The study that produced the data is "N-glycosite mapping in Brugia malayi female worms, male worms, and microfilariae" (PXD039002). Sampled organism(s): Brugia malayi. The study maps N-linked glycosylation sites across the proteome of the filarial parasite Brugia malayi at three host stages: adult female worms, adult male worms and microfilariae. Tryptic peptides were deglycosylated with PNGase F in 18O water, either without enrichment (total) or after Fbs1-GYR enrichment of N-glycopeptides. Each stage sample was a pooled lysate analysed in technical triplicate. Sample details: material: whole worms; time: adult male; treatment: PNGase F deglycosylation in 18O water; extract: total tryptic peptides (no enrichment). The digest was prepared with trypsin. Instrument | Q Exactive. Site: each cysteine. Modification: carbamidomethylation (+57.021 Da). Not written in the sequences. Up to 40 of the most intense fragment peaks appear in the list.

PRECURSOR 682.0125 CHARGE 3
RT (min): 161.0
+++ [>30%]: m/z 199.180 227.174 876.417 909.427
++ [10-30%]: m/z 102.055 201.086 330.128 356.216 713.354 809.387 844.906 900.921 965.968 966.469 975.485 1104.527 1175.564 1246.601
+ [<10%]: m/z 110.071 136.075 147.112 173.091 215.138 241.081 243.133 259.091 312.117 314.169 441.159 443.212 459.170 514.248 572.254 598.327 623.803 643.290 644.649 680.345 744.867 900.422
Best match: LLEAEELAAEVYDSNHLK, very high, 99%
Modifications: none; Share of listed intensity explained: 95%; Bond coverage: 14 of 17; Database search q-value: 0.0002; Source protein: TAR DNA-binding protein 43 N-terminal domain-containing protein (Bm9363, A0A4E9F1C6); Position in protein: 1253-1270; Species: Brugia malayi; Observed mass: 2043.016 Da
Matched peaks:
- immonium E, 102.055
- immonium H, 110.071
- immonium Y, 136.075
- y(1)+, 147.112
- int. EA-CO, 173.091
- a(2)+, 199.180
- int. EA, 201.086
- int. LE-CO, 215.138
- b(2)+, 227.174
- int. EE-H2O, 241.081
- int. LE, 243.133
- int. EE, 259.091
- int. EAE-H2O, 312.117
- int. LEA, 314.169
- int. EAE, 330.128
- b(3)+, 356.216
- int. LEAE, 443.212
- int. EAEE, 459.170
- y(5)+, 598.327
- y(11)++, 623.803
- y(12)++, 680.345
- y(6)+, 713.354
- y(13)++, 744.867
- y(14)++, 809.387
- y(15)++, 844.906
- y(7)+, 876.417
- y(16)-H2O++, 900.422
- y(16)-NH3++, 900.921
- y(16)++, 909.427
- y(17)++, 965.968
- y(17)++ M+1, 966.469
- y(8)+, 975.485
- y(9)+, 1104.527
- y(10)+, 1175.564
- y(11)+, 1246.601